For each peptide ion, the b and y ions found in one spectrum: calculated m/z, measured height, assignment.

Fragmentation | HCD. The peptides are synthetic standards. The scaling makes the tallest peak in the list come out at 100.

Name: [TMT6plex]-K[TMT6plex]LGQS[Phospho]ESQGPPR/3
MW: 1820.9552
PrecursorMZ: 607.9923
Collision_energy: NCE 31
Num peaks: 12
175.119 100 y1
272.172 28 y2
294.218 42 b1²⁺
350.760 39 b2²⁺
369.224 19 y3
379.270 41 b3²⁺
426.246 48 y4
443.300 55 b4²⁺
554.305 24 y5
641.337 55 y6
727.376 38 b9²⁺
770.379 46 y7

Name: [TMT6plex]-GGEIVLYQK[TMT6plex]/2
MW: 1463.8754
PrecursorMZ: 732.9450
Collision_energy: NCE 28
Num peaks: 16
287.192 19 b1
344.213 12 b2
376.276 100 y1
473.256 76 b3
504.334 52 y2
586.340 76 b4
667.398 63 y3
685.408 68 b5
780.482 43 y4
798.492 46 b6
879.550 29 y5
961.556 17 b7
992.634 13 y6
1089.614 13 b8
1121.677 2 y7
1178.698 3 y8

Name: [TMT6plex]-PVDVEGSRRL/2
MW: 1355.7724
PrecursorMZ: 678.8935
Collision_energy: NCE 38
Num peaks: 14
288.203 21 y2
426.291 15 b2
444.304 5 y3
535.296 14 b8²⁺
541.318 100 b3
588.358 19 y5
613.346 97 b9²⁺
640.387 12 b4
769.429 25 b5
816.469 34 y7
826.451 4 b6
913.483 8 b7
931.496 10 y8
1069.584 11 b8

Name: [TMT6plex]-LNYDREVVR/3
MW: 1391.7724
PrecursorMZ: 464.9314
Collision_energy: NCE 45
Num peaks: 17
175.119 100 y1
187.132 2 y3²⁺
274.187 20 y2
329.703 19 y5²⁺
343.254 49 b1
373.256 27 y3
387.217 2 y6²⁺
446.248 24 b5²⁺
457.297 63 b2
468.749 3 y7²⁺
502.298 27 y4
510.769 11 b6²⁺
525.770 4 y8²⁺
560.303 2 b7²⁺
620.361 9 b3
735.387 20 b4
936.490 2 y7

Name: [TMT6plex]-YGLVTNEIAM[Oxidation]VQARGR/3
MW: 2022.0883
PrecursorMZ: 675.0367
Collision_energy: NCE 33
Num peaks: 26
175.119 43 y1
194.624 4 y3²⁺
230.143 6 y4²⁺
232.140 33 y2
294.172 8 y5²⁺
343.706 20 y6²⁺
393.234 49 b1
417.224 6 y7²⁺
450.255 17 b2
452.743 10 y8²⁺
459.279 11 y4
509.285 38 y9²⁺
563.339 66 b3
587.337 35 y5
662.407 100 b4
686.406 17 y6
730.886 9 y13²⁺
763.455 39 b5
815.938 22 y15²⁺
877.498 27 b6
896.485 7 b14²⁺
904.478 9 y8
924.996 9 b15²⁺
1006.541 75 b7
1119.625 9 b8
1190.662 12 b9

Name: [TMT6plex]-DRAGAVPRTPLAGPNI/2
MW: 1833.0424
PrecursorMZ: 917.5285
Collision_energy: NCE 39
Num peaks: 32
246.145 26 y2
343.198 69 y3
345.197 72 b1
400.219 35 y4
471.256 9 y5
501.298 41 b2
518.301 33 y10²⁺
526.812 28 b8²⁺
572.335 9 b3
577.336 6 b9²⁺
603.354 9 y12²⁺
629.357 6 b4
631.864 6 y13²⁺
667.383 6 y14²⁺
681.393 31 y7
682.404 24 b11²⁺
700.394 20 b5
717.923 15 b12²⁺
745.434 91 y15²⁺
746.433 13 b13²⁺
782.441 100 y8
794.960 19 b14²⁺
799.462 52 b6
851.981 30 b15²⁺
896.515 26 b7
938.542 4 y9
1035.595 46 y10
1052.616 4 b8
1134.663 11 y11
1205.700 4 y12
1262.722 20 y13
1333.759 26 y14

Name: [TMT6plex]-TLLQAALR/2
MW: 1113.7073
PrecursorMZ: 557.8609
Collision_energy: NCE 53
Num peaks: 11
175.119 100 y1
288.203 8 y2
331.218 62 b1
359.240 7 y3
430.277 8 y4
444.302 83 b2
557.386 50 b3
671.420 3 y6
685.445 28 b4
756.482 6 b5
784.504 2 y7

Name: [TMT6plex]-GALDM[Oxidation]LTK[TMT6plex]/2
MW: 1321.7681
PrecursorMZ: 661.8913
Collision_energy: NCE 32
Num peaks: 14
287.192 11 b1
358.229 24 b2
376.276 33 y1
471.313 21 b3
477.323 25 y2
586.340 100 b4
590.407 15 y3
733.375 6 b5
737.443 23 y4
846.459 7 b6
852.470 7 y5
947.507 5 b7
965.554 7 y6
1036.591 2 y7